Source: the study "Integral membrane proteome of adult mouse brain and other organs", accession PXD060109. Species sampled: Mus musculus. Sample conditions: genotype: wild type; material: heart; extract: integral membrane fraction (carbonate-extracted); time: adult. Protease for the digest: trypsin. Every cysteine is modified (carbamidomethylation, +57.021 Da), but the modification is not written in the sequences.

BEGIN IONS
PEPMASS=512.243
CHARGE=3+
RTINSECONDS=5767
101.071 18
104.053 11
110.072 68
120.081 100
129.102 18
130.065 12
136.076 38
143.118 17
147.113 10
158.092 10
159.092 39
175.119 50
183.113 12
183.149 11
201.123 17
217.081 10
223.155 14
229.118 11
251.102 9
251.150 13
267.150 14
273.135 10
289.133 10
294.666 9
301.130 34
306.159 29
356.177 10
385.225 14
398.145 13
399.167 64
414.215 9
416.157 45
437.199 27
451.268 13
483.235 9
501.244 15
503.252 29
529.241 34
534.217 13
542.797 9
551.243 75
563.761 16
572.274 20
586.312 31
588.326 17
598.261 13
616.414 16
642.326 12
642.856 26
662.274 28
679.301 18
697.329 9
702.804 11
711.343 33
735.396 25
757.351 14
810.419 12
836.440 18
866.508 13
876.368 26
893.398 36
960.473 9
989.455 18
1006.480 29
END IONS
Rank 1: LDYHIS(fo)VQNMMR (prob. 90%)
Chemical formula: C65H103N19O20S2
Intensity explained: 55%
Source protein: ATP synthase peripheral stalk subunit b, mitochondrial (Atp5pb, Q9CQQ7)
Protein positions: 197-208
Observed mass: 1533.707 Da
Order not shown by the fragments: L1-D2
Assigned peaks: 101.071 imm(Q); 104.053 imm(M); 110.072 imm(H); 136.076 imm(Y); 158.092 y1-NH3; 175.119 y1; 201.123 a2; 223.155 HI-CO internal; 229.118 b2; 251.150 HI internal; 273.135 YH-CO internal; 289.133 y2-NH3; 301.130 YH internal; 306.159 y2; 414.215 YHI internal; 416.157 DYH internal; 437.199 y3; 501.244 a4; 529.241 b4; 534.217 y4-NH3; 551.243 y4; 563.761 y9-NH3^2; 572.274 y9^2; 642.326 b5; 662.274 y5-NH3; 679.301 y5; 702.804 y11-NH3^2; 757.351 b6; 876.368 y7-NH3; 893.398 y7; 989.455 y8-NH3; 1006.480 y8